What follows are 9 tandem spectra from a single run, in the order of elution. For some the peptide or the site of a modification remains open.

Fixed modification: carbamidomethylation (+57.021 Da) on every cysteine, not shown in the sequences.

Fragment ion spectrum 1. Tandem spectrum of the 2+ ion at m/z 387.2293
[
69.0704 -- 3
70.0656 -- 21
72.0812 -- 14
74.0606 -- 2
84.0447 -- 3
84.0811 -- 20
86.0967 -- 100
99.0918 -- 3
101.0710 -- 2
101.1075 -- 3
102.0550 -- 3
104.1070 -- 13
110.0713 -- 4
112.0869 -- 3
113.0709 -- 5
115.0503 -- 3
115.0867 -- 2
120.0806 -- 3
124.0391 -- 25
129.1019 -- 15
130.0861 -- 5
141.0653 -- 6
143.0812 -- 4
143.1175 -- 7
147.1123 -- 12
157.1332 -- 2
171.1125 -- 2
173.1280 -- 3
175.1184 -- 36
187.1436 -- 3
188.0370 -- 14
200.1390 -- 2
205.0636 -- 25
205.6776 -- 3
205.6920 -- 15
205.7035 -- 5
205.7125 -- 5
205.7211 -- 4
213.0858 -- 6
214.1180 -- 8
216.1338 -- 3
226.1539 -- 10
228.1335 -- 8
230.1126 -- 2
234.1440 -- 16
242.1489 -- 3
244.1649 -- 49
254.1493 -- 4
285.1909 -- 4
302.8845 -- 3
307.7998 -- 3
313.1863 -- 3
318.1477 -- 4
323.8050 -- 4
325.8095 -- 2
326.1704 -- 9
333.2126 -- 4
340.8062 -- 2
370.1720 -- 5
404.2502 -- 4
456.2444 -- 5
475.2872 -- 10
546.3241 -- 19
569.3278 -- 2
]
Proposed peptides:
1. GGIAAAVSK	confident
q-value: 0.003
Protein's organism: Mus musculus
Peak annotations: 72.0812 [Imm-V], 84.0811 [Imm-K-NH3], 86.0967 [Imm-L/I], 101.1075 [Imm-K], 115.0503 [b2], 129.1019 [y1-H2O], 130.0861 [y1-NH3], 147.1123 [y1], 200.1390 [a3], 214.1180 [internal AAA], 216.1338 [y2-H2O], 228.1335 [b3], 234.1440 [y2], 242.1489 [internal GIA], 313.1863 [internal GIAA], 333.2126 [y3], 404.2502 [y4], 475.2872 [y5], 546.3241 [y6]

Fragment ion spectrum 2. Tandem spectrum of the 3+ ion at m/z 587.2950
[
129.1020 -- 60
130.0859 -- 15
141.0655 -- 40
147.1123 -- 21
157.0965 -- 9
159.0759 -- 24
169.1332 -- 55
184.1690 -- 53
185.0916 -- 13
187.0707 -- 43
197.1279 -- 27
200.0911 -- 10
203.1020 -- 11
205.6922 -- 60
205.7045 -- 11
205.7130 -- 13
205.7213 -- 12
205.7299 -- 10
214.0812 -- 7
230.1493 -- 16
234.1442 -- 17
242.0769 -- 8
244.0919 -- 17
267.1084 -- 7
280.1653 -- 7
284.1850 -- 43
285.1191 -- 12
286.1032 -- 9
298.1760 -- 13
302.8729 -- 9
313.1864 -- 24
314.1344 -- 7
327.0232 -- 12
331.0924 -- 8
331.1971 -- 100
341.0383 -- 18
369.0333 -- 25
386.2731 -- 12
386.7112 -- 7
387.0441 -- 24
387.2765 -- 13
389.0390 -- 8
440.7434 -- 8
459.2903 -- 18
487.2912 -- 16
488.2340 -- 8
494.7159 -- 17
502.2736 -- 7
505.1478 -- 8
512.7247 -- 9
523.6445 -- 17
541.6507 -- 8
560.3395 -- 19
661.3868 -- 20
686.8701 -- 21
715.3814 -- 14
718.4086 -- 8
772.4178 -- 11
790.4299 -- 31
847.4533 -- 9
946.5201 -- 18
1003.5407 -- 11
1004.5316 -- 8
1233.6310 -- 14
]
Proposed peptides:
1. GEPGAILTGDVPLEMMK isolated at M+2	unlikely
2. GHRGPRGPDGPAGEQGSK	unlikely
The evidence is split between these peptides.
Peak annotations (first sequence): 129.1020 [y1-H2O], 130.0859 [y1-NH3], 147.1123 [y1], 159.0759 [a2], 187.0707 [b2], 847.4533 [y7], 1233.6310 [y11]

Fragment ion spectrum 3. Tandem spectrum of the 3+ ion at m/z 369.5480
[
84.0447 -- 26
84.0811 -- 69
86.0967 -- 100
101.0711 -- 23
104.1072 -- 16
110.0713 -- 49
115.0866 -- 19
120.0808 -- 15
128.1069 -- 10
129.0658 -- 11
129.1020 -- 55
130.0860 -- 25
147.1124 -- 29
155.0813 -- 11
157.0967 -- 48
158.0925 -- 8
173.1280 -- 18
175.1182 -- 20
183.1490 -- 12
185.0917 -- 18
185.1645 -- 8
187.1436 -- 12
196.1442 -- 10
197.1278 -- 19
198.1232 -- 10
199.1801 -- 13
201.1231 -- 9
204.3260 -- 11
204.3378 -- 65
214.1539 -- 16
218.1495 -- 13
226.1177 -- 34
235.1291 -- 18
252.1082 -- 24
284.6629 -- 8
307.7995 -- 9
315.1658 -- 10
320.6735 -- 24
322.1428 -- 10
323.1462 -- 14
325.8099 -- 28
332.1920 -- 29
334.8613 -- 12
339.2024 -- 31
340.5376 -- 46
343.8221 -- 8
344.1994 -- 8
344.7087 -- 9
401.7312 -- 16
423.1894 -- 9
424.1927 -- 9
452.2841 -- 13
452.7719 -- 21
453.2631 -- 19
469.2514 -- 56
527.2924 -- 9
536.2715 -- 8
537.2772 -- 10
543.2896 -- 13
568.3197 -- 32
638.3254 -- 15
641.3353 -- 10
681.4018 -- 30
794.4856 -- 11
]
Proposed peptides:
1. SPQLLVHNAK	likely
Peak annotations: 84.0447 [Imm-Q-NH3], 84.0811 [Imm-K-NH3], 86.0967 [Imm-L/I], 101.0711 [Imm-Q], 110.0713 [Imm-H], 129.1020 [y1-H2O], 130.0860 [y1-NH3], 147.1124 [y1], 157.0967 [a2], 185.0917 [b2], 201.1231 [y2-NH3], 218.1495 [y2], 235.1291 [y4++], 284.6629 [y5++], 315.1658 [y3-NH3], 323.1462 [internal HNA], 332.1920 [y3], 339.2024 [internal PQL], 340.5376 [y9+++], 452.2841 [internal PQLL], 453.2631 [y8-NH3++], 469.2514 [y4], 568.3197 [y5], 681.4018 [y6], 794.4856 [y7]

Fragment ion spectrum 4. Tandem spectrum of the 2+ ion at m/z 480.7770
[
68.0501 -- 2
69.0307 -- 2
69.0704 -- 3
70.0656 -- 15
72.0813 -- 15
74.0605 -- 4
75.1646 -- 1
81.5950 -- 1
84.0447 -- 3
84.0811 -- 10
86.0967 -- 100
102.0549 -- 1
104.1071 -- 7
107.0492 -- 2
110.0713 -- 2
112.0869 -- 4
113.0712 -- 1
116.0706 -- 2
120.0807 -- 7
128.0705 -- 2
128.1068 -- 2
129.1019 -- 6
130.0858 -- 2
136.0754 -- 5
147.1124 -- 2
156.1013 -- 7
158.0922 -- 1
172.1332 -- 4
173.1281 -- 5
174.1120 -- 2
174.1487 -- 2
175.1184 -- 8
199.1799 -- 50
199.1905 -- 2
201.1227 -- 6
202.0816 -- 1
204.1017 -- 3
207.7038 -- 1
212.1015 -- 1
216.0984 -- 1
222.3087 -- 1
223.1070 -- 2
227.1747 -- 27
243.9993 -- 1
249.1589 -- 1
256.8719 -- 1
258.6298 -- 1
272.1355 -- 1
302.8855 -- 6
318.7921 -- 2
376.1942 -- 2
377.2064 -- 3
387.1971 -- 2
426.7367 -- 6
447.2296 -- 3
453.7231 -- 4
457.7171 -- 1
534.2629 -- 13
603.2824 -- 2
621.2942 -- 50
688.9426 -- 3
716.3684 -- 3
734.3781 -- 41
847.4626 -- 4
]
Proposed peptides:
1. LLISSASNR	likely
Peak annotations: 86.0967 [Imm-L/I], 112.0869 [Imm-R-NH3], 158.0922 [y1-NH3], 173.1281 [internal IS-CO], 175.1184 [y1], 199.1799 [a2], 201.1227 [internal IS], 202.0816 [internal SN], 227.1747 [b2], 258.6298 [y5-H2O++], 272.1355 [y2-NH3], 376.1942 [y3], 447.2296 [y4], 534.2629 [y5], 603.2824 [y6-H2O], 621.2942 [y6], 716.3684 [y7-H2O], 734.3781 [y7], 847.4626 [y8]

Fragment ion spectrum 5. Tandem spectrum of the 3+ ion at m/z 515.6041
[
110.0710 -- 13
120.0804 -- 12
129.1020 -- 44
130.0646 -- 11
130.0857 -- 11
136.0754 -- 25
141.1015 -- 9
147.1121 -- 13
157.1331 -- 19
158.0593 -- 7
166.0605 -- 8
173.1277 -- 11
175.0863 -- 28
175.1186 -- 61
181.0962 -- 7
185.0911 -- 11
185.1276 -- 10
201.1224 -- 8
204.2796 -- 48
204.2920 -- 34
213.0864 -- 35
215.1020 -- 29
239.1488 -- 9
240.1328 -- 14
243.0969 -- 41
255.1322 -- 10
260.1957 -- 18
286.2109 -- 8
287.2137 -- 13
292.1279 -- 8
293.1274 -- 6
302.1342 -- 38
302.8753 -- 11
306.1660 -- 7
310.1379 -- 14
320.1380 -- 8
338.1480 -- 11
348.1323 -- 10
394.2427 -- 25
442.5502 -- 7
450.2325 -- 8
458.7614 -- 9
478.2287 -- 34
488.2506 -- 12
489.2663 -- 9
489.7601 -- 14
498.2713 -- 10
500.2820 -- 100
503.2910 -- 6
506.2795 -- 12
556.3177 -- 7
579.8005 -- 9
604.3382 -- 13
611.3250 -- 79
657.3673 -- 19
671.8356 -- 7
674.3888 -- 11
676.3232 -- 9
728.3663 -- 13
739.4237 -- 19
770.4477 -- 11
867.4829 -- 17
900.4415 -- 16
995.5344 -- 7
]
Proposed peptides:
1. LAW(ox)YQQKPGNAPR	likely
Peak annotations: 136.0754 [Imm-Y], 157.1331 [a2], 175.1186 [y1], 185.1276 [b2], 306.1660 [y6++], 489.7601 [y9-NH3++], 498.2713 [y9++], 579.8005 [y10++], 611.3250 [y6], 739.4237 [y7], 867.4829 [y8], 995.5344 [y9]

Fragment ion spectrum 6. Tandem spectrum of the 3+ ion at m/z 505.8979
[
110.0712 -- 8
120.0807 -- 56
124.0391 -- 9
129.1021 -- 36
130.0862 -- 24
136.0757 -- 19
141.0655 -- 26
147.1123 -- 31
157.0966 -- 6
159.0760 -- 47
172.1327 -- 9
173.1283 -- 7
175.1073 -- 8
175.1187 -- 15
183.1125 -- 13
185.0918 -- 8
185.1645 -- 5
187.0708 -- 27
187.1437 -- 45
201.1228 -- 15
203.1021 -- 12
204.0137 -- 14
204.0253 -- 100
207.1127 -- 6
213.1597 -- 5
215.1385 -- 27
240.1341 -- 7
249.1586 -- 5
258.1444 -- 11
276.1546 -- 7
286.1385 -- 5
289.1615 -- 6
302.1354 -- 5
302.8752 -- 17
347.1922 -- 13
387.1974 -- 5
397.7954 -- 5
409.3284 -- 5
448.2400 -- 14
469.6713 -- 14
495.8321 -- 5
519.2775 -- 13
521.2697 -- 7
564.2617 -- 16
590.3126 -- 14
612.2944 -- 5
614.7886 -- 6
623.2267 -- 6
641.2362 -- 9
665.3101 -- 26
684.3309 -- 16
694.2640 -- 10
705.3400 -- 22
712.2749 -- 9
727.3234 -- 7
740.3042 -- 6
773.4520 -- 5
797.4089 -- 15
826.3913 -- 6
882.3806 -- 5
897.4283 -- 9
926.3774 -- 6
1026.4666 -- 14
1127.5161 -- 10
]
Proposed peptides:
1. GETTTEAVDAATAEK with a sodium ion in place of a proton (+21.982 Da); the site is not settled	probable
Protein's organism: Streptococcus sp.
Peak annotations: 129.1021 [y1-H2O], 130.0862 [y1-NH3], 147.1123 [y1], 159.0760 [a2], 187.0708 [b2], 258.1444 [y2-H2O], 276.1546 [y2], 302.1354 [internal TEA], 347.1922 [y3], 448.2400 [y4], 519.2775 [y5], 564.2617 [y11++], 590.3126 [y6], 614.7886 [y12++], 665.3101 [y13++], 727.3234 [y7], 826.3913 [y8], 897.4283 [y9], 926.3774 [b9], 1026.4666 [y10], 1127.5161 [y11]

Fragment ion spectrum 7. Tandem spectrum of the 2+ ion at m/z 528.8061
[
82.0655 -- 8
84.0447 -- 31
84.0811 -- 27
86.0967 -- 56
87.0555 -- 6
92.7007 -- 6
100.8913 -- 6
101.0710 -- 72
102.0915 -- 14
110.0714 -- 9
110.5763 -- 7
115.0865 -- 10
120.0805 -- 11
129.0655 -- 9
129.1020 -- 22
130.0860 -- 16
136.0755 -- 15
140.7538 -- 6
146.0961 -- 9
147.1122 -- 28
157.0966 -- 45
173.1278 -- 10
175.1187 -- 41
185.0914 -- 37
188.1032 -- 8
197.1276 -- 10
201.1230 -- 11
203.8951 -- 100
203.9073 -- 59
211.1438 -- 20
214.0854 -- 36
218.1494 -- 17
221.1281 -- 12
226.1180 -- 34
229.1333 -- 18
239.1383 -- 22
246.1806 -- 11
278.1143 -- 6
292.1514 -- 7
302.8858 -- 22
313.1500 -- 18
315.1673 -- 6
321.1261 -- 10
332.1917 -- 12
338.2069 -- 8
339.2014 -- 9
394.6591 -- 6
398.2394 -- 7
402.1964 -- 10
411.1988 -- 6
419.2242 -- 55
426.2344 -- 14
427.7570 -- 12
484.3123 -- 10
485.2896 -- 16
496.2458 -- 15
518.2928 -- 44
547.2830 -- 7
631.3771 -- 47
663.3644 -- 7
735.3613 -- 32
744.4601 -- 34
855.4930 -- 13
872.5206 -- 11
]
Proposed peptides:
1. SPQLLVSNAK	likely
Peak annotations: 84.0447 [Imm-Q-NH3], 84.0811 [Imm-K-NH3], 86.0967 [Imm-L/I], 87.0555 [Imm-N], 101.0710 [Imm-Q], 129.1020 [y1-H2O], 130.0860 [y1-NH3], 147.1122 [y1], 157.0966 [a2], 185.0914 [b2], 201.1230 [y2-NH3], 218.1494 [y2], 313.1500 [b3], 315.1673 [y3-NH3], 332.1917 [y3], 339.2014 [internal PQL], 398.2394 [a4], 402.1964 [y4-NH3], 419.2242 [y4], 426.2344 [b4], 427.7570 [y8-H2O++], 485.2896 [y9++], 518.2928 [y5], 631.3771 [y6], 744.4601 [y7], 855.4930 [y8-NH3], 872.5206 [y8]

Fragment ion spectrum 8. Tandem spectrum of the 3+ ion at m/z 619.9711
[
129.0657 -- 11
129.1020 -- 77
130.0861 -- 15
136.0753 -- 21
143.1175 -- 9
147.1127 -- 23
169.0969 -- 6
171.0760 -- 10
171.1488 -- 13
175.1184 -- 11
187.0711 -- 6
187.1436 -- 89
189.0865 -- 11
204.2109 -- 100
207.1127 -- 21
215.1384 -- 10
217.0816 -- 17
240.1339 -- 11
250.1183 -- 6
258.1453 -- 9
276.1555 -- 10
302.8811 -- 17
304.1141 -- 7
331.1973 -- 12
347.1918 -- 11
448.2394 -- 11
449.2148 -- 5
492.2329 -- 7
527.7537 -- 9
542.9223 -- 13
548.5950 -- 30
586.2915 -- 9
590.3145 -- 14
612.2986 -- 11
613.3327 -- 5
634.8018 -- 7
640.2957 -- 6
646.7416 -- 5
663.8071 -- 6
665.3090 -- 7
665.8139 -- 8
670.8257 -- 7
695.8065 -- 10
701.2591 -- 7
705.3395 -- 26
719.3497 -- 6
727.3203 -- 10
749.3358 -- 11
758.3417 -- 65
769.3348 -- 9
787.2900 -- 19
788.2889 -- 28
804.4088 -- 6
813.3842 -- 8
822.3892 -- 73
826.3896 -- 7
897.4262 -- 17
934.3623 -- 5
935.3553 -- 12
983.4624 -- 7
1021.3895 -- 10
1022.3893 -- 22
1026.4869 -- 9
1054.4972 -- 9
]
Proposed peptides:
1. TLKGETTTEAVDAATAEK + a sodium ion in place of a proton (+21.982 Da) (site open)	probable
Protein's organism: Streptococcus sp.
Peak annotations: 129.1020 [y1-H2O], 130.0861 [y1-NH3], 147.1127 [y1], 187.0711 [internal GE], 187.1436 [a2], 215.1384 [b2], 258.1453 [y2-H2O], 276.1555 [y2], 347.1918 [y3], 448.2394 [y4], 492.2329 [b9++], 527.7537 [b10++], 548.5950 [y16+++], 586.2915 [y17+++], 590.3145 [y6], 634.8018 [b12++], 665.3090 [y13++], 665.8139 [y13++ iso1], 705.3395 [y7], 749.3358 [y15-H2O++], 758.3417 [y15++], 804.4088 [y8], 813.3842 [y16-H2O++], 822.3892 [y16++], 983.4624 [b9], 1054.4972 [b10]

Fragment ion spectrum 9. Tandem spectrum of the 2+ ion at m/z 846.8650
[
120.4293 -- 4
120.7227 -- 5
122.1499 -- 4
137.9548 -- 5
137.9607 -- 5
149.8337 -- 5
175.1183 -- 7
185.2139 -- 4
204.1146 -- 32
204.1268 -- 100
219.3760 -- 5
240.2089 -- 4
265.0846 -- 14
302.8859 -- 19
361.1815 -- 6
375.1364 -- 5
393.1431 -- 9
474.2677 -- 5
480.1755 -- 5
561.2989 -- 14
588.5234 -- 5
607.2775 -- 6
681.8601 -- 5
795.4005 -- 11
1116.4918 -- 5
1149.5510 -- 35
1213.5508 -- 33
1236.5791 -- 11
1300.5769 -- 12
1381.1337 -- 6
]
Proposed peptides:
1. M(diox)TQSPSSM(ox)YASLGER	probable
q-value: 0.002
Peak annotations: 175.1183 [y1], 265.0846 [b2], 361.1815 [y3], 375.1364 [b3-H2O], 393.1431 [b3], 474.2677 [y4], 480.1755 [b4], 561.2989 [y5], 607.2775 [y11++], 795.4005 [y7], 1116.4918 [y10], 1149.5510 [y11-CH4SO], 1213.5508 [y11], 1236.5791 [y12-CH4SO], 1300.5769 [y12]

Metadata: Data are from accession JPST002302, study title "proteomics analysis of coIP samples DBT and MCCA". Sample from Mus musculus. Experimental condition: treatment: IgG control pull-down. Digestion enzyme: trypsin. Instrument = Q Exactive; fragmentation = HCD.